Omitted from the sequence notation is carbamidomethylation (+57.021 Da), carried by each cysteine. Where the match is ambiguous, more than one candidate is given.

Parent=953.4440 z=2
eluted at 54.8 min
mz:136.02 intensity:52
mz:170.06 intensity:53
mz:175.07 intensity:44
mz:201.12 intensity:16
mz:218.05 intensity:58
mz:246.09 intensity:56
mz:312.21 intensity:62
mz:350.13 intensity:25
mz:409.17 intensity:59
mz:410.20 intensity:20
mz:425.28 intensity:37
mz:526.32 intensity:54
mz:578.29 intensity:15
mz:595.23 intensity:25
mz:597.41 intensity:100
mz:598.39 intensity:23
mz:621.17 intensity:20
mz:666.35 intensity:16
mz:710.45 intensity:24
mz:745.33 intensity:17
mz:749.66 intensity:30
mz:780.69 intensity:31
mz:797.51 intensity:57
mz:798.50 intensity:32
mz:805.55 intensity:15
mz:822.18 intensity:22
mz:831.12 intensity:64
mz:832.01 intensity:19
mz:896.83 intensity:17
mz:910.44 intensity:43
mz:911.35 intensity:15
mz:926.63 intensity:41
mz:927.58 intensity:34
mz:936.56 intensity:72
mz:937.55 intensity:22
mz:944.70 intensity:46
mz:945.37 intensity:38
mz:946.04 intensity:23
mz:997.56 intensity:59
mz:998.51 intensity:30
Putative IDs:
1. NMYGEANEAESIATIHR (confidence 0.99)
PTMs: none; Chemical formula: C79H124N24O29S; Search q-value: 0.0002
Marked peaks: {"136.02": "immonium Y", "175.07": "y1", "218.05": "a2", "246.09": "b2", "312.21": "y2", "409.17": "b3", "410.20": "b3+i", "425.28": "y3", "526.32": "y4", "578.29": "b5-NH3", "595.23": "b5", "597.41": "y5", "598.39": "y5+i", "621.17": "y11²⁺", "666.35": "b6", "710.45": "y6", "749.66": "y14²⁺", "797.51": "y7", "798.50": "y7+i", "831.12": "y15²⁺", "926.63": "y8", "944.70": "precursor-H2O²⁺", "997.56": "y9", "998.51": "y9+i"}

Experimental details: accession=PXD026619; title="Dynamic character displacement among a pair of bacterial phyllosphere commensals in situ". Species listed for the study: Rhizobium sp. Leaf68 and Sphingomonas sp. Leaf257. The peptides result from digestion with trypsin. Data were collected with HCD fragmentation on Orbitrap Fusion. Fragment m/z values are accurate only to about 0.5.